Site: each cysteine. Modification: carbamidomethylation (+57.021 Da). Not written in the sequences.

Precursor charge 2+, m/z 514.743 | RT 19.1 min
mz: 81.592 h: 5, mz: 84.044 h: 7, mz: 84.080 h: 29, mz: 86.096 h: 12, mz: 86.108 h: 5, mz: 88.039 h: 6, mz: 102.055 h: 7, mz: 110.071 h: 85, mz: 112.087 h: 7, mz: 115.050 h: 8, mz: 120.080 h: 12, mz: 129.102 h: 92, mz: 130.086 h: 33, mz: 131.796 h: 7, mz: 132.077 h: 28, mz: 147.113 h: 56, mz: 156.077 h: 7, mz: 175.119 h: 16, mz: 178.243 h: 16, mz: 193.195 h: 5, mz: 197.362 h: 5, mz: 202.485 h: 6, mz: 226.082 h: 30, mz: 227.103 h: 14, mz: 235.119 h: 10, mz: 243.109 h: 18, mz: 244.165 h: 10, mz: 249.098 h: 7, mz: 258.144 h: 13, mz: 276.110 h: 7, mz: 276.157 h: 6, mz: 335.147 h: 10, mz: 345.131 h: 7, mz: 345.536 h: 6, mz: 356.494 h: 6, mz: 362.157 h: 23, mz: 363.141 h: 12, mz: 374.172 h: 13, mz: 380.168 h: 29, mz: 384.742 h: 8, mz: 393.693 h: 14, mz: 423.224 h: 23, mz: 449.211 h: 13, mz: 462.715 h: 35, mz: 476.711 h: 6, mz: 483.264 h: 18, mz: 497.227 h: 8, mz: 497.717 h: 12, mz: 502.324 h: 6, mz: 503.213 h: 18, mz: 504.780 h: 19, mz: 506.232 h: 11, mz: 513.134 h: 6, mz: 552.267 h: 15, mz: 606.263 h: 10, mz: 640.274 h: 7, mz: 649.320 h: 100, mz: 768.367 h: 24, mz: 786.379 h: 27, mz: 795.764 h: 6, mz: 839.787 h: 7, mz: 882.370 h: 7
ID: NQHPEFEK (prob. 99%)
Share of listed intensity explained: 70%; Bonds covered: 6 of 7; Observed mass: 1027.471 Da; Residues whose order the peaks leave open: N1-Q2
Fragment annotation:
84.044 → E-H2O immonium
84.080 → K-NH3 immonium
102.055 → E immonium
110.071 → H immonium
120.080 → F immonium
129.102 → y1-H2O
130.086 → y1-NH3
147.113 → y1
226.082 → b2-NH3
227.103 → int(PE)
235.119 → int(HP)
243.109 → b2
258.144 → y2-H2O
276.157 → y2
362.157 → b3-H2O
363.141 → b3-NH3
374.172 → int(PEF)
380.168 → b3
393.693 → y6++
423.224 → y3
449.211 → y7-NH3++
503.213 → int(PEFE)
506.232 → prec-NH3++
552.267 → y4
606.263 → b5
649.320 → y5
768.367 → y6-H2O
786.379 → y6
882.370 → b7

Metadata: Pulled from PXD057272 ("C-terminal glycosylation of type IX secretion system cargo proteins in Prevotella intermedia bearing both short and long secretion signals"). The sample originates from Prevotella intermedia ATCC 25611 = DSM 20706. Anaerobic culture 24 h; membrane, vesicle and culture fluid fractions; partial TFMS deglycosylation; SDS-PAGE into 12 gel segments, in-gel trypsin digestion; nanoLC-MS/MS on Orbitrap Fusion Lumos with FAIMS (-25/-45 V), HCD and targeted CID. The sample: strain: ATCC 25611; medium: brain-heart infusion and tryptic soy broth with hemin, vitamin K and cysteine; time: 24 h growth. The peptides come from proteins digested with trypsin. The mass spectrometer was Orbitrap Fusion Lumos.